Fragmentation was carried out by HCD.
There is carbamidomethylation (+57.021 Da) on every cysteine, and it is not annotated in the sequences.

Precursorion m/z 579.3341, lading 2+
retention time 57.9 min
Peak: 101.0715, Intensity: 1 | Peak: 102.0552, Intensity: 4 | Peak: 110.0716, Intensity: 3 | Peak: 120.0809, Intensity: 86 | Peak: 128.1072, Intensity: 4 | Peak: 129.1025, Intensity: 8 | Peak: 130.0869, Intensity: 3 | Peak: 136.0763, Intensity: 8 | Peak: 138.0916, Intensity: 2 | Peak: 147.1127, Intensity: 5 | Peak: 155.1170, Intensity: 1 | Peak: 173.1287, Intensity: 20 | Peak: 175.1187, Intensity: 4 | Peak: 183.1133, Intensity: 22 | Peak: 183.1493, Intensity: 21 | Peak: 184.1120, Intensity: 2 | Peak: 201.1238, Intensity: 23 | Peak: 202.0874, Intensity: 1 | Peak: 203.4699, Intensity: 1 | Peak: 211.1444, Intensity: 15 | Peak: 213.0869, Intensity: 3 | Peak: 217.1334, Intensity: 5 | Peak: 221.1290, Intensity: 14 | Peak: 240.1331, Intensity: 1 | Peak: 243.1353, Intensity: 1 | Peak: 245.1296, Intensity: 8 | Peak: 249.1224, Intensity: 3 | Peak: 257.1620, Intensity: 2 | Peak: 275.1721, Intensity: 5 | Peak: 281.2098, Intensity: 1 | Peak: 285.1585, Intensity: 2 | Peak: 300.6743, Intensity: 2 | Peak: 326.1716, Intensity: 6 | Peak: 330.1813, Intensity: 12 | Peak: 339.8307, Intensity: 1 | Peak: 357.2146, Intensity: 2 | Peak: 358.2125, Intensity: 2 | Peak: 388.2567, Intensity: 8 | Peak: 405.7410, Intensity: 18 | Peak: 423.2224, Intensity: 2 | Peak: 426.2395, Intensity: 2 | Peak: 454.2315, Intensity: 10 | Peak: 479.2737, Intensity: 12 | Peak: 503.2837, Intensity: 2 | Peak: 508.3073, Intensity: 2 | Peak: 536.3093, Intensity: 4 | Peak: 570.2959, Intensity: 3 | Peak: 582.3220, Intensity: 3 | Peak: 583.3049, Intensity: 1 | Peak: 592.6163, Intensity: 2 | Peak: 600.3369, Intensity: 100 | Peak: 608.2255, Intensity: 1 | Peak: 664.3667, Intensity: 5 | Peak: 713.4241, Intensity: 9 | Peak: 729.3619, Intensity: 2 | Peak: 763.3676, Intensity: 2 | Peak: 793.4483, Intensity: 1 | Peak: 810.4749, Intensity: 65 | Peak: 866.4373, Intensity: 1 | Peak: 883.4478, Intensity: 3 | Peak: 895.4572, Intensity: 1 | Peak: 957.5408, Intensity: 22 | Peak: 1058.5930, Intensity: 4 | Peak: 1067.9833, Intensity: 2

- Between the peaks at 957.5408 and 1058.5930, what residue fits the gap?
  The gap equals 101.0522 and corresponds to threonine (T), which has a residue mass of 101.0477.

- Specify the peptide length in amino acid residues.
  Peptide length = 10 residues.

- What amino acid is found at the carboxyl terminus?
  K (lysine).

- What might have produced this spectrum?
  VTFPIPDLQK [very strong]

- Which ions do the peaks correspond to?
  147.1127 is y_1 +K, 275.1721 is y_2 +Q, 388.2567 is y_3 +L, 503.2837 is y_4 +D, 600.3369 is y_5 +P, 300.6743 is y_5++, 713.4241 is y_6 +I, 357.2146 is y_6++, 810.4749 is y_7 +P, 405.7410 is y_7++, 957.5408 is y_8 +F, 479.2737 is y_8++, 1058.5930 is y_9 +T, 201.1238 is b_2 +VT, 129.1025 is y_1-H2O, 130.0869 is y_1-NH3, 257.1620 is y_2-H2O, 582.3220 is y_5-H2O, 583.3049 is y_5-NH3, 793.4483 is y_7-NH3, 183.1133 is b_2-H2O, 330.1813 is b_3-H2O, 173.1287 is a_2, 183.1493 is int PI-CO, 211.1444 is int PI, 213.0869 is int PD, 217.1334 is int FP-CO, 221.1290 is int TF-CO, 245.1296 is int FP, 249.1224 is int TF, 326.1716 is int IPD, 358.2125 is int FPI, 423.2224 is int PIPD, 454.2315 is int PDLQ, 536.3093 is int PIPDL, 664.3667 is int PIPDLQ, 101.0715 is imm. Q, 120.0809 is imm. F

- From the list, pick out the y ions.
  y1, y2, y3, y4, y5, y6, y7, y8 and y9.

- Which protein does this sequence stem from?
  Insulin-degrading enzyme (IDE, P14735), residues 315 to 324.

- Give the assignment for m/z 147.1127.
  m/z 147.1127 = y_1; the last residue (K), charge 1+.